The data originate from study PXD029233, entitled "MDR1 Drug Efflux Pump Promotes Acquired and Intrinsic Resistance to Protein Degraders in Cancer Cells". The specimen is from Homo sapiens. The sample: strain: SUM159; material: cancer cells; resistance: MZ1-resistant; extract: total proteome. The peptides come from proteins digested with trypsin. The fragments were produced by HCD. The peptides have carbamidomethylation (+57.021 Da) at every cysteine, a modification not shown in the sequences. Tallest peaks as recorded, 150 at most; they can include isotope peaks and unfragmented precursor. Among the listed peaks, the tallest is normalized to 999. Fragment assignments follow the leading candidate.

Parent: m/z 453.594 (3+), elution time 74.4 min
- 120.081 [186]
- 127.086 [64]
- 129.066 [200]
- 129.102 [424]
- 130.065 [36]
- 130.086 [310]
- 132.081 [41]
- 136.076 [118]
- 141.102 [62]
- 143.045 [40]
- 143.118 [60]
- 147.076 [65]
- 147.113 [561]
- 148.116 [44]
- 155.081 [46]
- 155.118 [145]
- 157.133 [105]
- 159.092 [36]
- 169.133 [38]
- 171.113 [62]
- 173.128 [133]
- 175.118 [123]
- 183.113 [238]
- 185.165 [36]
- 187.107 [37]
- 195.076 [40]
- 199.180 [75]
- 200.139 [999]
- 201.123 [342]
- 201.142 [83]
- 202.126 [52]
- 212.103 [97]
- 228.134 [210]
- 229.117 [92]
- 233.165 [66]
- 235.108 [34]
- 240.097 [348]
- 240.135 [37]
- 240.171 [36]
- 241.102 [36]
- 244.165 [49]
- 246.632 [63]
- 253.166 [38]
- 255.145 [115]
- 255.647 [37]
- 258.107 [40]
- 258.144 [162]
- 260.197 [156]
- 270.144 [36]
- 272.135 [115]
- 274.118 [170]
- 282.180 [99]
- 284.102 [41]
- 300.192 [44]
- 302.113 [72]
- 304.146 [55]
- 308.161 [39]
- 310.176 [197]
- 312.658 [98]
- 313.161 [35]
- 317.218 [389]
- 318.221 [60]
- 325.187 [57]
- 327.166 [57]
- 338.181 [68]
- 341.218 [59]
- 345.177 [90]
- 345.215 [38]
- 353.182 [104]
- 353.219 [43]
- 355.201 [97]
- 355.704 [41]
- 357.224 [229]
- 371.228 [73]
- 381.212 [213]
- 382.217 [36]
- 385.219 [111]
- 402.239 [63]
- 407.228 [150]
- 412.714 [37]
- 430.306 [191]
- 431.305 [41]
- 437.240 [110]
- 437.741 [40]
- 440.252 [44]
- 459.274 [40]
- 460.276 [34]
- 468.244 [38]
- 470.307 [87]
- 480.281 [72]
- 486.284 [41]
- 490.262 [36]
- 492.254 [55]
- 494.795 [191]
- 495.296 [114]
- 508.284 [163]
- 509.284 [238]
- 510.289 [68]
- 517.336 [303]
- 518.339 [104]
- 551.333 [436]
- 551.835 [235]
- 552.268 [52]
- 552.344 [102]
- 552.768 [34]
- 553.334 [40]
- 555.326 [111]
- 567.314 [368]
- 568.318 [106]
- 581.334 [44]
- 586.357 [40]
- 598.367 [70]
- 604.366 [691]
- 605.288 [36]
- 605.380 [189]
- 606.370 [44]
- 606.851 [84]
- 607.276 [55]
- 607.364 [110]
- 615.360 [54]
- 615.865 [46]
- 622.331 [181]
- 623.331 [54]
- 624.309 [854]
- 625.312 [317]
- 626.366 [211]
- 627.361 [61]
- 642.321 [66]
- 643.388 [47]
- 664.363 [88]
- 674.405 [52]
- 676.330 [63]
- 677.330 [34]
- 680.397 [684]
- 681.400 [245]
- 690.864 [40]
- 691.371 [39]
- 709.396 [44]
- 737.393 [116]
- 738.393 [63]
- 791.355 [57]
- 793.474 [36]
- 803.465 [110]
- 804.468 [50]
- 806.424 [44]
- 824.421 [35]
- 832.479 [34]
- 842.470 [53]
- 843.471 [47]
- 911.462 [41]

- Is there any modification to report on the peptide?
  No, there is none to report.

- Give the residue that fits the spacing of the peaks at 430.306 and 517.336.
  The two peaks differ by 87.030; this matches serine (S), residue mass 87.032.

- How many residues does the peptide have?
  A total of 12 residues.

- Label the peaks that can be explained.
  [(129.102, "y(1)-H2O"), (130.086, "y(1)-NH3"), (147.113, "y(1)"), (148.116, "y(1) isotope"), (240.097, "b(2)-H2O"), (240.135, "internal-SIG-H2O"), (241.102, "b(2)-H2O isotope"), (255.145, "b(4)-H2O²⁺"), (255.647, "b(4)-H2O²⁺ isotope"), (258.107, "b(2)"), (258.144, "internal-SIG"), (260.197, "y(2)"), (300.192, "y(3)-NH3"), (312.658, "b(5)-H2O²⁺"), (313.161, "b(5)-H2O²⁺ isotope"), (317.218, "y(3)"), (318.221, "y(3) isotope"), (345.177, "internal-SSIG"), (353.182, "b(3)-H2O"), (371.228, "internal-SIGL"), (385.219, "internal-LRD"), (412.714, "b(7)-H2O²⁺"), (430.306, "y(4)"), (431.305, "y(4) isotope"), (486.284, "y(9)-NH3²⁺"), (494.795, "y(9)²⁺"), (495.296, "y(9)²⁺ isotope"), (509.284, "b(4)-H2O"), (510.289, "b(4)-H2O isotope"), (517.336, "y(5)"), (518.339, "y(5) isotope"), (551.333, "y(10)²⁺"), (551.835, "y(10)²⁺ isotope"), (586.357, "y(6)-H2O"), (604.366, "y(6)"), (606.851, "y(11)-NH3²⁺"), (615.360, "y(11)²⁺"), (615.865, "y(11)²⁺ isotope"), (624.309, "b(5)-H2O"), (625.312, "b(5)-H2O isotope"), (642.321, "b(5)"), (737.393, "b(6)-H2O"), (738.393, "b(6)-H2O isotope"), (824.421, "b(7)-H2O"), (832.479, "y(8)"), (911.462, "b(8)-H2O")]

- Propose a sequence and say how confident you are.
  EQLRDISSIGLK
Match probability: 99%

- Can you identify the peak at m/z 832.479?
  It is y(8) at m/z 832.479: the last 8 residues (DISSIGLK), charge 1+.

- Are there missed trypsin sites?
  1, located after R4.

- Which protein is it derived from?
  Cullin-associated NEDD8-dissociated protein 1 (CAND1, Q86VP6), residues 100 to 111.